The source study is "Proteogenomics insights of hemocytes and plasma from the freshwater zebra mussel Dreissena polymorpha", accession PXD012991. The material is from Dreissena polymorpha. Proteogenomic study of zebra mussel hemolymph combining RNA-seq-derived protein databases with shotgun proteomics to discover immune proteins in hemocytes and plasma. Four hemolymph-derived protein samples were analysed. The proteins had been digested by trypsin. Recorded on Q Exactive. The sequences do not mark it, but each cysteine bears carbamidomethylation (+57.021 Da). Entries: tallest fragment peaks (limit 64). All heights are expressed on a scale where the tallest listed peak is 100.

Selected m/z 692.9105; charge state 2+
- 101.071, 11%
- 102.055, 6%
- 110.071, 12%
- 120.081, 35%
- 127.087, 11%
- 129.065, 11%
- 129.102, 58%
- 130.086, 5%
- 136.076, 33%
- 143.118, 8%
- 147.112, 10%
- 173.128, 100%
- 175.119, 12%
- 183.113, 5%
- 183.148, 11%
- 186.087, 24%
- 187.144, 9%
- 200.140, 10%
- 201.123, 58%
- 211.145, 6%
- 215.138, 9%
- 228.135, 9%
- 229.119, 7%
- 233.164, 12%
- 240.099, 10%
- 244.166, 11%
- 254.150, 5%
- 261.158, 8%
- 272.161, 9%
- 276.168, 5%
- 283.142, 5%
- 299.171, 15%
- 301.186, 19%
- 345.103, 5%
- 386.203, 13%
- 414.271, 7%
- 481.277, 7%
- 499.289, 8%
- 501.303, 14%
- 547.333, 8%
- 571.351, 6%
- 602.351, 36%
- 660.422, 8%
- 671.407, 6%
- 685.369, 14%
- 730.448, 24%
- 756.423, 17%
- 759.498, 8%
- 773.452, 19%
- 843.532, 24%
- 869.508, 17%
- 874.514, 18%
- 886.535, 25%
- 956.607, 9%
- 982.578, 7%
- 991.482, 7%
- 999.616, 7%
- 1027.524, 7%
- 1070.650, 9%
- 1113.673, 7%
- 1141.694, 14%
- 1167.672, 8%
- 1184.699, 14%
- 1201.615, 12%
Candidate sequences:
1. TVANLLK(carb)TSLGPK | 0.90
Share of listed intensity explained: 56%
Protein match: T-complex protein 1 subunit epsilon (DPMN_078867, A0A9D3YRZ6)
Residues: 43-55
Residues the ladder does not order: T1-V2
Fragment matches: y1-H2O at 129.102; y1-NH3 at 130.086; y1 at 147.112; a2 at 173.128; b2-H2O at 183.113; internal AN at 186.087; internal NL-CO at 200.140; b2 at 201.123; internal NL at 228.135; y2 at 244.166; b3-H2O at 254.150; b3 at 272.161; internal ANL at 299.171; y3 at 301.186; b4 at 386.203; y4 at 414.271; b5-H2O at 481.277; b5 at 499.289; y5 at 501.303; y6 at 602.351; y7-NH3 at 756.423; y7 at 773.452; y8-NH3 at 869.508; y8 at 886.535; y9 at 999.616; y11-NH3 at 1167.672; y11 at 1184.699